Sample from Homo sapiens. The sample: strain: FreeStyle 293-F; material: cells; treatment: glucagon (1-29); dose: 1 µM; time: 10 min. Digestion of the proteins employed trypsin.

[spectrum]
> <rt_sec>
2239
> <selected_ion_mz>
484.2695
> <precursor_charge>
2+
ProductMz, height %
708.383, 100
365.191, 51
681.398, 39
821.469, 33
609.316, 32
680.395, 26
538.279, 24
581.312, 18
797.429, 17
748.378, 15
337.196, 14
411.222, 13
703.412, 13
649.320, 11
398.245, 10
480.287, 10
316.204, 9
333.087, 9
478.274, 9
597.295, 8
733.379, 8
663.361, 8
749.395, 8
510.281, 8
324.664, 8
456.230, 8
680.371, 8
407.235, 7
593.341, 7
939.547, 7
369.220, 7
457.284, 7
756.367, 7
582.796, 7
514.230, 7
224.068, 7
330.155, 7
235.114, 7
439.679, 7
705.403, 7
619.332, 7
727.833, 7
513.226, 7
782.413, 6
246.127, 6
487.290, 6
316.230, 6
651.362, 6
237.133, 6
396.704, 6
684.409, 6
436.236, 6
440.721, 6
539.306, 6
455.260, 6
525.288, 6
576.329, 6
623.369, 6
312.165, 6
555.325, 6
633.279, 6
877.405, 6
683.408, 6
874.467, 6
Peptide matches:
* AVGHPFVIQ - secure, 98%
Molecular formula: C46H70N12O11; Precursor mass error: -4.4 ppm; Matched intensity: 34%; Bond coverage: 5 of 8; Source protein: Exportin-1 (XPO1, O14980); Organism: Homo sapiens
Peak annotations:
| m/z | ion |
|---|---|
| 708.383 | b7 |
| 365.191 | b4 |
| 821.469 | b8 |
| 609.316 | b6 |
| 797.429 | y7 |
| 337.196 | a4 |
| 457.284 | int(PFVI) |